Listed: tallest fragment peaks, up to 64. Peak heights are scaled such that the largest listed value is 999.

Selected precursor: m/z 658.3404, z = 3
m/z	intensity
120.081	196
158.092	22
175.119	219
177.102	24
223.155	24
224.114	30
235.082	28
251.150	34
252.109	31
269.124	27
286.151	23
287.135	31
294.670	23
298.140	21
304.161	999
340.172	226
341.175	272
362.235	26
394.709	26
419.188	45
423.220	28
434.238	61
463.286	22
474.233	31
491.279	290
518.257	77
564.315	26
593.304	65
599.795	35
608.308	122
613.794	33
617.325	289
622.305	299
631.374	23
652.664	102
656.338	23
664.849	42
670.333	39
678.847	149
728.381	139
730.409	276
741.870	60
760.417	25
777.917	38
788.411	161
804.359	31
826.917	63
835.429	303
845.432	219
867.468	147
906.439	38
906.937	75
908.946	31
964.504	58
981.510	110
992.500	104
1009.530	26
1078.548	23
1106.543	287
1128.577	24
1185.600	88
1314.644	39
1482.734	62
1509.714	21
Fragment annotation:
175.119 → y1
304.161 → y2
419.188 → y3
518.257 → y4
617.325 → y5
730.409 → y6
867.468 → y7
434.238 → y7^2
981.510 → y8
1128.577 → y9
1185.600 → y10
593.304 → y10^2
1314.644 → y11
1482.734 → y13
741.870 → y13^2
362.235 → b1
491.279 → b2
788.411 → b5
845.432 → b6
992.500 → b7
1106.543 → b8
622.305 → b9^2
678.847 → b10^2
728.381 → b11^2
777.917 → b12^2
835.429 → b13^2
158.092 → y1-NH3
286.151 → y2-H2O
287.135 → y2-NH3
613.794 → b9-NH3^2
670.333 → b10-NH3^2
826.917 → b13-NH3^2
463.286 → a2
760.417 → a5
964.504 → a7
1078.548 → a8
652.664 → parent-NH3^3
223.155 → HL-CO internal
224.114 → NH-CO internal
251.150 → HL internal
252.109 → NH internal
298.140 → EPA internal
120.081 → imm(F)
Possible identities:
#1 (+304.21)-GEPAEGFNHLVVDER (0.99)
Mods: a TMTpro tag on the N-terminus | Elemental formula: C80[13C]7H134N22[15N]2O28 | Calculated monoisotopic mass: 1971.9975 Da | Mass error: +1.0 ppm | Bonds covered: 13 of 14 | Protein match: Plexin-A4 (Plxna4, Q80UG2) | Order not fixed by the main ion series: P3-A4

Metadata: organism=Mus musculus. Conditions of this sample: extract: streptavidin-enriched biotinylated proteins; fraction: fraction 3. Protease: trypsin. Peptides were fragmented with HCD.